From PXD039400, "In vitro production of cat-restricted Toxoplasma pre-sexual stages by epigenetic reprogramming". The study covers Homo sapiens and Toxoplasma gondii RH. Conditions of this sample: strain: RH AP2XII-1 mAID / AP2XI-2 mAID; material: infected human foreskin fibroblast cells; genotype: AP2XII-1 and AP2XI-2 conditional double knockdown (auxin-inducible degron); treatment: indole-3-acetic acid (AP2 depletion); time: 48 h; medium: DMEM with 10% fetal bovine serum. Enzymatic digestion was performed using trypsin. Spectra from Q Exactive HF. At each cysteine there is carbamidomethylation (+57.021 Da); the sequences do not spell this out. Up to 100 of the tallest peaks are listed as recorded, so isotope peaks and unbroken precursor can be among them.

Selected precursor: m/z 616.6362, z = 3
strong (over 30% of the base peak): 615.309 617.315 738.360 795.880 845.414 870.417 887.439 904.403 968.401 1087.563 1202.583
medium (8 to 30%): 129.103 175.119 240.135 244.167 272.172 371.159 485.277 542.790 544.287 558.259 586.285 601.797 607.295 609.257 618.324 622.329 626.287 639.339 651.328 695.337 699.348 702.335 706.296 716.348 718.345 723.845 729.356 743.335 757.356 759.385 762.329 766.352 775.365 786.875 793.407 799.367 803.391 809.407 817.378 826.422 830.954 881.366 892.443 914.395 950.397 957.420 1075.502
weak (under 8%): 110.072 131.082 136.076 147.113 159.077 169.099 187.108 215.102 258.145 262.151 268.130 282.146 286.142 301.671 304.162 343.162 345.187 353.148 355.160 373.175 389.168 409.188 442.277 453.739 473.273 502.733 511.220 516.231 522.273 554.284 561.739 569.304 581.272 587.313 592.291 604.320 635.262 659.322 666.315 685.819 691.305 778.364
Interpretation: SAVDSSVDSIQHHGPSPK
Certainty: near certain, 99%
Error: +3.1 ppm
Matched intensity: 43%
Backbone bonds with an ion: 12 of 17
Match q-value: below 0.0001
Precursor neutral mass: 1846.887 Da
Marked peaks: imm H (110.072) | y1-H2O (129.103) | a2 (131.082) | y1 (147.113) | b2 (159.077) | int. SV-H2O (169.099) | int. SV (187.108) | int. VD (215.102) | b3-H2O (240.135) | y2 (244.167) | b3 (258.145) | int. PSP (282.146) | int. AVD (286.142) | b4-H2O (355.160) | b4 (373.175) | int. VDSS (389.168) | y5 (485.277) | y10^2 (544.287) | y11^2 (601.797) | y6-H2O (604.320) | y6 (622.329) | y12^2 (651.328) | y14-H2O^2 (729.356) | y14^2 (738.360) | b8-H2O (743.335) | y7 (759.385) | y15-H2O^2 (786.875) | y15^2 (795.880) | y16^2 (845.414) | y8-NH3 (870.417) | y8 (887.439) | y10 (1087.563) | y11 (1202.583)